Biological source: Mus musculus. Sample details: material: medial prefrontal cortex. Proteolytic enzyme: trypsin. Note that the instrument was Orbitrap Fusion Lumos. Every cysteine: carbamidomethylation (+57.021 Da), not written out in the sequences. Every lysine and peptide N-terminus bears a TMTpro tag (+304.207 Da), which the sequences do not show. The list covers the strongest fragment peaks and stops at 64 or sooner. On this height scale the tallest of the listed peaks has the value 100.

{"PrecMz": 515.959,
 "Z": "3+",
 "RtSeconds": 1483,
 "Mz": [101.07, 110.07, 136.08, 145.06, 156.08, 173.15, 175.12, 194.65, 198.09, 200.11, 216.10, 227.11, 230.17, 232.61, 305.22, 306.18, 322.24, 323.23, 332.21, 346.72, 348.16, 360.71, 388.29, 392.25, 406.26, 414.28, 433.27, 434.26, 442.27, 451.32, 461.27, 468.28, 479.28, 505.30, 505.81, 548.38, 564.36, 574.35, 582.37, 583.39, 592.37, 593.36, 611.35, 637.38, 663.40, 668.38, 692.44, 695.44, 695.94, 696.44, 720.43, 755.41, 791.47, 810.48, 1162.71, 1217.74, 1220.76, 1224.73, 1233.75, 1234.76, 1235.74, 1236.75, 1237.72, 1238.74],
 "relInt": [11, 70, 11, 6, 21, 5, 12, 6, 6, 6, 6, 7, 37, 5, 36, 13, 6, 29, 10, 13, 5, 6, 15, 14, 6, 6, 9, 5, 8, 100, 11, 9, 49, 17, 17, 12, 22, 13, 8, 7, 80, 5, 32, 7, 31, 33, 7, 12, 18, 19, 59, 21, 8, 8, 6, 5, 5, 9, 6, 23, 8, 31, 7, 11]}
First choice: SSLAGASGCK
Match probability: 99%
Formula: C52[13C]14H114N14[15N]4O21S
Backbone bonds with an ion: 9 of 9
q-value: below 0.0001
Organism: Mus musculus
Observed mass: 1544.855 Da
Order taken from the database: none
Marked peaks: 145.06 (int. SG) | 198.09 (int. GAS-H2O) | 200.11 (int. AGA) | 216.10 (int. GAS) | 305.22 (tag ion) | 306.18 (y2++) | 392.25 (b1) | 451.32 (y1) | 461.27 (b2-H2O) | 479.28 (b2) | 564.36 (a3) | 574.35 (b3-H2O) | 592.37 (b3) | 611.35 (y2) | 663.40 (b4) | 668.38 (y3) | 720.43 (b5) | 755.41 (y4) | 791.47 (b6)